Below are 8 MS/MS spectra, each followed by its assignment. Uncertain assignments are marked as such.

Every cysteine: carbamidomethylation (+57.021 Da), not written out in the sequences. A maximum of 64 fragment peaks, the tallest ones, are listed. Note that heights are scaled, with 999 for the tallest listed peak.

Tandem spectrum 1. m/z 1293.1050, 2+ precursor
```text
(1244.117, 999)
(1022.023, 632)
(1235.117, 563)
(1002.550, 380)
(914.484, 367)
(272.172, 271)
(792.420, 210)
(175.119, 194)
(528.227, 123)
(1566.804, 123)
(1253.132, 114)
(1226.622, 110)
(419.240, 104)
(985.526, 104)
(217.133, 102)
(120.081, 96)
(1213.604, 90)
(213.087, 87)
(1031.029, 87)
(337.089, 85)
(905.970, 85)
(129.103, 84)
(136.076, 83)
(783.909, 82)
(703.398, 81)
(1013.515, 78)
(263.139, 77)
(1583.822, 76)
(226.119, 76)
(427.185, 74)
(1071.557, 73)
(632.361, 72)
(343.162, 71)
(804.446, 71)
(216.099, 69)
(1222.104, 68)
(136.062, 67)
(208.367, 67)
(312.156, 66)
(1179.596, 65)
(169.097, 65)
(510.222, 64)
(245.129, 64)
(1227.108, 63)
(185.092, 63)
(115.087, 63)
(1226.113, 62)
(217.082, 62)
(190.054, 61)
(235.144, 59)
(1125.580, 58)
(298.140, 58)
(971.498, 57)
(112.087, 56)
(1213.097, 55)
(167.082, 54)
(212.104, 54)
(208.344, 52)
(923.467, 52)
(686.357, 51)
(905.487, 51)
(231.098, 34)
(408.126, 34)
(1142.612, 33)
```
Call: ETVDTNPFPSSAVAS(ph)PTTAGRFPR
Reliability: 0.95
Matched peaks: 1244.117 [precursor-98^2], 1022.023 [y20-98^2], 1002.550 [y9], 914.484 [y18-98^2], 272.172 [y2], 792.420 [y16-98^2], 175.119 [y1], 528.227 [b5-18], 419.240 [y3], 985.526 [y9-17], 217.133 [internal PF-28], 120.081 [immonium F], 213.087 [b2-18], 703.398 [y6], 1583.822 [y16-98], 427.185 [b4-18], 1071.557 [y10-98], 632.361 [y5], 343.162 [internal PSSA], 804.446 [y7], 216.099 [internal TN], 312.156 [b3-18], 1179.596 [y23-98^2], 245.129 [internal PF], 185.092 [internal PS], 217.082 [internal DT], 971.498 [y19-98^2], 112.087 [immonium R-17], 167.082 [internal PS-18], 212.104 [internal NP], 905.487 [y8], 231.098 [b2], 1142.612 [y11-98]

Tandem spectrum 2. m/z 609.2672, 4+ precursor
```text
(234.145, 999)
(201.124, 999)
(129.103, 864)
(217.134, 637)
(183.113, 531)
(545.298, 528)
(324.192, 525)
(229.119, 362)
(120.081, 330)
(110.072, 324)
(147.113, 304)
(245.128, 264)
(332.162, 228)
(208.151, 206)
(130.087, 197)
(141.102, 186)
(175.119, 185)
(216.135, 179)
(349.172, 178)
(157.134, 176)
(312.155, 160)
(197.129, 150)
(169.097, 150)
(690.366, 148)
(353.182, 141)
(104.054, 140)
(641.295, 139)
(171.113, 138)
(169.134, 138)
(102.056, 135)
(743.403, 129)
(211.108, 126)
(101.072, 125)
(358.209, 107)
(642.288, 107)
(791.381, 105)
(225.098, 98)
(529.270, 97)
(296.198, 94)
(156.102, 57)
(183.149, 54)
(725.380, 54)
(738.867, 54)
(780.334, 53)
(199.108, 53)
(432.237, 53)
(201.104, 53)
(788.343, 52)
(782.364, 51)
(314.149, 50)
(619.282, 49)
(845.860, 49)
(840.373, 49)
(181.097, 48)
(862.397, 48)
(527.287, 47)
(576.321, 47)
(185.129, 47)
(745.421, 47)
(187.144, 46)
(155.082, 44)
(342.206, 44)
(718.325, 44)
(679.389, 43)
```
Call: EVLAPFSMSHT(ph)NGRTT(ph)PVDSK
Reliability: 0.25
Close rivals: EVLAPFSMSHTNGRT(ph)T(ph)PVDSK, 0.15; EVLAPFS(ph)MSHTNGRTT(ph)PVDSK, 0.10; EVLAPFSMS(ph)HTNGRTT(ph)PVDSK, 0.10
Matched peaks (best match): 234.145 [y2], 201.124 [a2], 129.103 [y1-18], 217.134 [internal PF-28], 545.298 [y5], 324.192 [b3-18], 229.119 [b2], 120.081 [immonium F], 110.072 [immonium H], 147.113 [y1], 245.128 [internal PF], 332.162 [internal PFS], 130.087 [y1-17], 141.102 [internal AP-28], 216.135 [y2-18], 349.172 [y3], 157.134 [internal LA-28], 312.155 [internal PVD], 197.129 [internal PV], 169.097 [internal AP], 104.054 [immonium M], 169.134 [internal PV-28], 102.056 [a1], 211.108 [b2-18], 225.098 [internal SH], 314.149 [internal PFS-18], 619.282 [y11-98^2], 840.373 [y15-98^2], 527.287 [y5-18], 185.129 [internal LA], 342.206 [b3]

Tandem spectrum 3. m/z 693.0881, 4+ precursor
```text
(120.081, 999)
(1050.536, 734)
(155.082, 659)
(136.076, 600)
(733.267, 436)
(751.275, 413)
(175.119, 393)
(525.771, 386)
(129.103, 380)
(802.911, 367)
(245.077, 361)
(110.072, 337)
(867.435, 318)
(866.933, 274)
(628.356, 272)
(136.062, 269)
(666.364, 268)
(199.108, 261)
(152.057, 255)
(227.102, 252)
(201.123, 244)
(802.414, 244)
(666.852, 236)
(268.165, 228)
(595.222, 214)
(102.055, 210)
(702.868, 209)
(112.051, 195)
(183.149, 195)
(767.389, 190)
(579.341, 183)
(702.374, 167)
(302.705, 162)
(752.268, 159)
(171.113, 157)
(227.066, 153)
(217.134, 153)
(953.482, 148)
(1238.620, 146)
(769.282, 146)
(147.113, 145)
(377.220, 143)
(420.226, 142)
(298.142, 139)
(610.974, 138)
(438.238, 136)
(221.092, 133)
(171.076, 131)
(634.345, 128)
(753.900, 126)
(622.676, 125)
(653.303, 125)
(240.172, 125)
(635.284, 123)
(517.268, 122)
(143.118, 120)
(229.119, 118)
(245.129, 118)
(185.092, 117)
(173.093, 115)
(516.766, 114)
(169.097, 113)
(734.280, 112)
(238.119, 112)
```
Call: RDS(ph)GVSSPPISTPGISTPGTESPHGLR
Reliability: 0.80
Close rivals: RDSGVSS(ph)PPISTPGISTPGTESPHGLR, 0.05
Matched peaks (best match): 1050.536 [y10], 751.275 [b7-18], 175.119 [y1], 525.771 [y10^2], 110.072 [immonium H], 666.364 [y6], 268.165 [internal PGI], 595.222 [b5], 102.055 [immonium E], 579.341 [y5], 752.268 [b7-17], 953.482 [y9], 1238.620 [y12], 769.282 [b7], 517.268 [y10-18^2 iso1], 516.766 [y10-18^2]

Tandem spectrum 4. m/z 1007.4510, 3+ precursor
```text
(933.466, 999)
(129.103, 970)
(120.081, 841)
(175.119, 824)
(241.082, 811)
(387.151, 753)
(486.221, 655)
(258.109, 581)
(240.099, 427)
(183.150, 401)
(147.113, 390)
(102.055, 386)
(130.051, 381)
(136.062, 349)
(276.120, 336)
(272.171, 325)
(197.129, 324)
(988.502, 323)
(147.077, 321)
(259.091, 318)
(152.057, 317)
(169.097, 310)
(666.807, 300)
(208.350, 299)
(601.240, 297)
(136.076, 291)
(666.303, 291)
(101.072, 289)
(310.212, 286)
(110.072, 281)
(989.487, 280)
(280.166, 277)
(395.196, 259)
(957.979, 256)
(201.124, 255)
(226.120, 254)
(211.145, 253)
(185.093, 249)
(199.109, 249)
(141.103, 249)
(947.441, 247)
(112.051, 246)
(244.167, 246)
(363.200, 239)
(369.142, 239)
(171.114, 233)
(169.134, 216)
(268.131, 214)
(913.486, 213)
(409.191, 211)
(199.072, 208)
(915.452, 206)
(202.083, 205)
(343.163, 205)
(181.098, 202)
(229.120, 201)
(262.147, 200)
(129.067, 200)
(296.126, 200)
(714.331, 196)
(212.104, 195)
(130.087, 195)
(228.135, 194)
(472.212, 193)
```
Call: HGS(ph)LNANVNDAVTNSDPTSIPSSLADTSR
Reliability: 0.55
Close rivals: TRHNTAMSAMGGPESYEMAPRGPASSGGGR, 0.15
Matched peaks (best match): 933.466 [y9], 175.119 [y1], 110.072 [immonium H], 363.200 [y3], 915.452 [y9-18], 262.147 [y2]

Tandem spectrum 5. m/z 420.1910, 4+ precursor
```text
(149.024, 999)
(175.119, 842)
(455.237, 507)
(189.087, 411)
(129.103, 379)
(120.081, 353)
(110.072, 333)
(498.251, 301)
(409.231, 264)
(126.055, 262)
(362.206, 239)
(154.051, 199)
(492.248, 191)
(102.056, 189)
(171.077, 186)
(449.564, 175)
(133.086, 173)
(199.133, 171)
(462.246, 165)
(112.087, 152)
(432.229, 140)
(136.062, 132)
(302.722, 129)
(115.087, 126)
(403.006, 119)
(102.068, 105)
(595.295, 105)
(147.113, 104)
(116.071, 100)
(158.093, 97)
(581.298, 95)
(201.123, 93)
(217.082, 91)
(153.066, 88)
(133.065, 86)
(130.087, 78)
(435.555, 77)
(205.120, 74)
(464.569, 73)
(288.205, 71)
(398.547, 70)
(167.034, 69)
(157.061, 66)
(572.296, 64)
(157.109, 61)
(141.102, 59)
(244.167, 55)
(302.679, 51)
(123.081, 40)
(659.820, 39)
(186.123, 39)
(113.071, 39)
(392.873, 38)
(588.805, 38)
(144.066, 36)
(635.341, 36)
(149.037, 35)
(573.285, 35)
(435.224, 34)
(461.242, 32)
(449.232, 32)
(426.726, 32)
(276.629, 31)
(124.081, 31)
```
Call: SES(ph)TNRAEASRPHR
Reliability: 0.75
Close rivals: SEST(ph)NRAEASRPHR, 0.15; S(ph)ESTNRAEASRPHR, 0.05
Matched peaks (best match): 175.119 [y1], 189.087 [a2], 110.072 [immonium H], 409.231 [y3], 362.206 [y6^2], 102.056 [immonium E], 462.246 [y8^2], 112.087 [immonium R-17], 432.229 [y11^3], 158.093 [y1-17], 217.082 [b2], 205.120 [y3^2], 398.547 [y10^3], 157.109 [y1-18], 588.805 [y10-17^2], 635.341 [y5-17], 426.726 [y7^2]

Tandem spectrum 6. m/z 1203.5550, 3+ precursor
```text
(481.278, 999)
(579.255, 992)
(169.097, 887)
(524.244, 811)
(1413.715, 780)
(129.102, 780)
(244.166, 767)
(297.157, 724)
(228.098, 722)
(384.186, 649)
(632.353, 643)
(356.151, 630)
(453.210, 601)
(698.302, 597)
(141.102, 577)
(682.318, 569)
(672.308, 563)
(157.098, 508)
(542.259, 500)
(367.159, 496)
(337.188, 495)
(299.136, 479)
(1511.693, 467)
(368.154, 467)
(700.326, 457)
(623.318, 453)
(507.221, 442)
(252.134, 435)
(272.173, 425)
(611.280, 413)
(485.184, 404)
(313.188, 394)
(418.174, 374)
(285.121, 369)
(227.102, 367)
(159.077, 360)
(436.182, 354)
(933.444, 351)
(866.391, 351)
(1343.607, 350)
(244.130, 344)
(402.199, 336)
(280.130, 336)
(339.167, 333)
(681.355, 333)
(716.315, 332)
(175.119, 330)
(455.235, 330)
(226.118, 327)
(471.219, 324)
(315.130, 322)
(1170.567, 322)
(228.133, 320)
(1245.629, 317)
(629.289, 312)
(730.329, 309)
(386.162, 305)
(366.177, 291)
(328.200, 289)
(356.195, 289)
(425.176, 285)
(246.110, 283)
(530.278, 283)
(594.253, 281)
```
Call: GVSSASASAPAPAPEEENVQFAPAPSSEVQHPAS(ph)PK
Reliability: 0.90
Matched peaks: 481.278 [y5-98], 579.255 [y5], 1413.715 [y14-98], 129.102 [a2], 244.166 [y2], 228.098 [internal SSA-18], 384.186 [b5-18], 698.302 [y6-18], 672.308 [y12^2], 157.098 [b2], 542.259 [b7-18], 337.188 [internal APAP], 1511.693 [y14], 700.326 [b9-18], 623.318 [y12-98^2], 313.188 [y3-98], 1343.607 [y12], 244.130 [b3], 402.199 [b5], 716.315 [y6], 226.118 [b3-18], 471.219 [b6-18], 1245.629 [y12-98], 629.289 [b8-18], 246.110 [internal SSA]

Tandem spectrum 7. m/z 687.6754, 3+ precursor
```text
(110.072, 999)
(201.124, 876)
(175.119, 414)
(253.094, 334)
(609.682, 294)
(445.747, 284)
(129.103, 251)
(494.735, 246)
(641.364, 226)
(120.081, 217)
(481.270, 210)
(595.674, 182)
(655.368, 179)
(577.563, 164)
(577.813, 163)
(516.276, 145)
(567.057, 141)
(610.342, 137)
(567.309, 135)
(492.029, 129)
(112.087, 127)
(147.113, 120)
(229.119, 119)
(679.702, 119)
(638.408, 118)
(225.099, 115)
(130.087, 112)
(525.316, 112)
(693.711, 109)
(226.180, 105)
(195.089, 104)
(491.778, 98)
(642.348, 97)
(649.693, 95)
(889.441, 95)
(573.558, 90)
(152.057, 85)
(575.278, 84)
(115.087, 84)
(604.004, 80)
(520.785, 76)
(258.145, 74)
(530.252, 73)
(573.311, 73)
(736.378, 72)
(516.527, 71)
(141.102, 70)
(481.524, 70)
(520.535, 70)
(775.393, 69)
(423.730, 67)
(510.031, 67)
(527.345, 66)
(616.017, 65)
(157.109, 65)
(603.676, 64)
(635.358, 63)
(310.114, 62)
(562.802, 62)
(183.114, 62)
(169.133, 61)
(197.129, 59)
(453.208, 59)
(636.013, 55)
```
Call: VRTS(ph)VLHDALNSINNAEK
Reliability: 0.60
Close rivals: VRT(ph)SVLHDALNSINNAEK, 0.25
Matched peaks (best match): 110.072 [immonium H], 445.747 [b8-98^2], 129.103 [y1-18], 494.735 [b8^2], 120.081 [b2-17^2], 481.270 [b9-98^2], 112.087 [immonium R-17], 147.113 [y1], 638.408 [b6-98], 130.087 [y1-17], 525.316 [b5-98], 889.441 [y8], 575.278 [y5], 258.145 [y2-18], 530.252 [b9^2], 736.378 [b6], 775.393 [y7]

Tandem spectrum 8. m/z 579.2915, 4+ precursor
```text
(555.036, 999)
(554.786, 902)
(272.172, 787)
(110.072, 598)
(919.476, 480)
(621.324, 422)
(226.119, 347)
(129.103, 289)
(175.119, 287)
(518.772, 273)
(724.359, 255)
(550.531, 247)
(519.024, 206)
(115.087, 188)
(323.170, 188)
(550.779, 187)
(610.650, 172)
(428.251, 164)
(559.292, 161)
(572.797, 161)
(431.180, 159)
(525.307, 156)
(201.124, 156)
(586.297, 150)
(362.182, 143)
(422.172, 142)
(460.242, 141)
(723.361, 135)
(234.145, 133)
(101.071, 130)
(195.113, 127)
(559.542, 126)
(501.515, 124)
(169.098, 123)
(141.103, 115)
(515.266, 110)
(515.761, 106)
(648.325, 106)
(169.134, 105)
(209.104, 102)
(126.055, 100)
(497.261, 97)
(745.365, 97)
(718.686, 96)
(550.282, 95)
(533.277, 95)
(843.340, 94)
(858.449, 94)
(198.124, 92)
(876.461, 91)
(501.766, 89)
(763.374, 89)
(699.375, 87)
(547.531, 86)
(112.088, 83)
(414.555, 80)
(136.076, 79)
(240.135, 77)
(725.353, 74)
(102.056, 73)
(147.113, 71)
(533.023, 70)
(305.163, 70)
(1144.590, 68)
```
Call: EKHS(ph)LADIVPPQPVHNAEPR
Reliability: 0.90
Matched peaks: 272.172 [y2], 110.072 [immonium H], 919.476 [y8], 621.324 [y11^2], 226.119 [internal PQ], 175.119 [y1], 323.170 [internal PPQ], 572.797 [y10^2], 431.180 [b7^2], 586.297 [y5], 362.182 [y6^2], 422.172 [b7-18^2], 460.242 [y8^2], 723.361 [y6], 101.071 [immonium Q], 195.113 [internal PP], 515.266 [y9-18^2], 515.761 [y9-17^2], 843.340 [b7-18], 198.124 [internal PQ-28], 876.461 [b8-98], 763.374 [b7-98], 112.088 [immonium R-17], 414.555 [y11^3], 240.135 [b2-18], 102.056 [a1], 1144.590 [y10]

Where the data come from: The biological material was derived from Neurospora crassa. Digested with trypsin. Source instrument: Q Exactive.